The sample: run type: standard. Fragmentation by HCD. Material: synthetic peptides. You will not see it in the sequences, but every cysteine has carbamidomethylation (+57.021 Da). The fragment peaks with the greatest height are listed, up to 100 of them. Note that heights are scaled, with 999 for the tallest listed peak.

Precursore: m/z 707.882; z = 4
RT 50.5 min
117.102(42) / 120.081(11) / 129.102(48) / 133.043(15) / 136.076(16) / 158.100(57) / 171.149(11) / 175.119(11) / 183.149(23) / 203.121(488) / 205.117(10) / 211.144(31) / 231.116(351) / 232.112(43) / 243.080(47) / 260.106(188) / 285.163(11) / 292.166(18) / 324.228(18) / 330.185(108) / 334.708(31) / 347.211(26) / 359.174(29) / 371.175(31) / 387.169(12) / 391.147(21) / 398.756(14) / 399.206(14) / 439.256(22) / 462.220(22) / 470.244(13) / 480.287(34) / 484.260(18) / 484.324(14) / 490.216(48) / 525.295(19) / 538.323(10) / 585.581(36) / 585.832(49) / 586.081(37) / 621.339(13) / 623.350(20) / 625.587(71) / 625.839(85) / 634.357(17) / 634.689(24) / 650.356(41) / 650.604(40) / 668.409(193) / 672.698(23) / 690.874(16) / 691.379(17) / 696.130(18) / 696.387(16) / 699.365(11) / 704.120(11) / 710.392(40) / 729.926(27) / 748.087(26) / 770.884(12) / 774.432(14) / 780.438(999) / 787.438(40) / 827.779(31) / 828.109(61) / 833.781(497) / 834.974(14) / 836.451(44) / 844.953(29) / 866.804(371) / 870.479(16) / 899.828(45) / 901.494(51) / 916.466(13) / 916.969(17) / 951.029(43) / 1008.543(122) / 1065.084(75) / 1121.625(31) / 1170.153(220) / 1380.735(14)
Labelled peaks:
* 133.04 = imm C(cam)
* 136.08 = imm Y
* 175.12 = y1
* 183.15 = internal PL-CO
* 203.12 = a2
* 211.14 = internal PL
* 231.12 = b2
* 232.11 = internal VC-CO
* 260.11 = internal VC
* 292.17 = internal YK
* 324.23 = internal PLI
* 330.19 = b3
* 334.71 = y6(2+)
* 359.17 = internal VVC
* 371.18 = internal CPL
* 398.76 = y7(2+)
* 439.26 = internal PLID
* 462.22 = a4
* 470.24 = internal VCPL
* 480.29 = y8(2+)
* 484.26 = internal CPLI
* 484.32 = y4
* 490.22 = b4
* 525.30 = y13(3+)
* 538.32 = internal PLIDV
* 625.59 = y21(4+)
* 625.84 = y21(4+) 13C
* 634.36 = y16(3+)
* 634.69 = y16(3+) 13C
* 650.36 = y22(4+)
* 650.60 = y22(4+) 13C
* 668.41 = y6
* 672.70 = y17(3+)
* 710.39 = y18(3+)
* 729.93 = y12(2+)
* 748.09 = y19(3+)
* 780.44 = y20(3+)
* 787.44 = y13(2+)
* 833.78 = y21(3+)
* 844.95 = y14(2+)
* 866.80 = y22(3+)
* 899.83 = y23(3+)
* 901.49 = y15(2+)
* 951.03 = y16(2+)
* 1008.54 = y17(2+)
* 1065.08 = y18(2+)
* 1121.63 = y19(2+)
* 1170.15 = y20(2+)
Putative IDs:
  MVVCPLIDVIDDRTLEYKPSPLVR [0.99]
PTMs: only the fixed ones; Theoretical neutral mass: 2827.4976 Da; Matched intensity: 86%; Observed mass: 2827.499 Da; Residues whose order the peaks leave open: R13-E16, P19-S20, P21-V23